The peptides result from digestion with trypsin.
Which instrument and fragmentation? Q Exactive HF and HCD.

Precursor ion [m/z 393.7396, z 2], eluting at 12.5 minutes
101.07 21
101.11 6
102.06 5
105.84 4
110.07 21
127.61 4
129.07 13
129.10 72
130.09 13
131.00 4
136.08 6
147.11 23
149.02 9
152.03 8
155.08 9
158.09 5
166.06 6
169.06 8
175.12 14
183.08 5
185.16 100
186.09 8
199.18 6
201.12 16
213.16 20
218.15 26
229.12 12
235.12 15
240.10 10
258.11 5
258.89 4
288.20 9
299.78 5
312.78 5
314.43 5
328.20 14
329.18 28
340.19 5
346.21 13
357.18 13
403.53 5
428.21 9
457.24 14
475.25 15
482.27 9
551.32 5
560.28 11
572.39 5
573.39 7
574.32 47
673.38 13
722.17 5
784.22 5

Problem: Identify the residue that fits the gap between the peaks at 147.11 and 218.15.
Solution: They sit 71.04 apart, and that matches alanine (A) (residue mass 71.04).

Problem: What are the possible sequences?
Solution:
- LVVEQAK, 99%

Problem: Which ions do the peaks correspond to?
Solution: 185.16 is a2; 129.10 is y1-H2O; 574.32 is y5; 329.18 is y3-NH3; 218.15 is y2; 147.11 is y1; 101.07 is imm(Q); 213.16 is b2; 201.12 is y2-NH3; 475.25 is y4; 457.24 is y4-H2O; 328.20 is y3-H2O; 130.09 is y1-NH3; 357.18 is internal VEQ; 673.38 is y6; 346.21 is y3; 229.12 is internal VE; 240.10 is internal EQ-H2O; 428.21 is internal VEQA; 101.11 is imm(K); 102.06 is imm(E); 551.32 is b5-H2O; 258.11 is internal EQ

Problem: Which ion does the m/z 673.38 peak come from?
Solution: The peak at m/z 673.38 is y6: the last 6 residues (VVEQAK), charge 1+.

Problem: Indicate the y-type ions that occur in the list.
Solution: y1, y2, y3, y4, y5 and y6.

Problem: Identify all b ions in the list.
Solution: b2.